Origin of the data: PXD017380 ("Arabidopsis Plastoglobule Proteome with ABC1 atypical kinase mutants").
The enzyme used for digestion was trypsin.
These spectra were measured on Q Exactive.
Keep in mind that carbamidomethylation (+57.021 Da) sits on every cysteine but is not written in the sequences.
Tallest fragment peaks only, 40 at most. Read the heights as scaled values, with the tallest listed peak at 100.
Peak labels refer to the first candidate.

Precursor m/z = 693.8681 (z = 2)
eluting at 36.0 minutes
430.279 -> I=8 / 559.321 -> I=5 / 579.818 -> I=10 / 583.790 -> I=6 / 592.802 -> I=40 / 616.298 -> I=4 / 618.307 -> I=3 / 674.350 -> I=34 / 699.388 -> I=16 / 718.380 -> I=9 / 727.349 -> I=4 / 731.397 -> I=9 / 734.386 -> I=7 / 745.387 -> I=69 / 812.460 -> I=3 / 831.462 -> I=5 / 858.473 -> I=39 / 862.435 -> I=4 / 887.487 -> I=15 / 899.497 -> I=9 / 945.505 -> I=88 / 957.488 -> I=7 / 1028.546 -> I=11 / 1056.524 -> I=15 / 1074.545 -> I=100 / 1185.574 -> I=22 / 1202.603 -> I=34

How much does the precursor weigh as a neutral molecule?
The value is 1385.722 Da, the product of (m/z − 1.00728) and 2.

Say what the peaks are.
| m/z | ion |
|---|---|
| 430.279 | y4 |
| 559.321 | y5 |
| 674.350 | y6 |
| 745.387 | y7 |
| 858.473 | y8 |
| 945.505 | y9 |
| 1074.545 | y10 |
| 1202.603 | y11 |
| 1185.574 | y11-NH3 |
| 592.802 | y11-H2O++ |

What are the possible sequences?
ALQESLAS[Formyl]ELAAR [90%]

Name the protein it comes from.
ATP synthase gamma chain 1, chloroplastic (ATPC1, Q01908), residues 316 to 328; it is shared, with other genes numbering 2.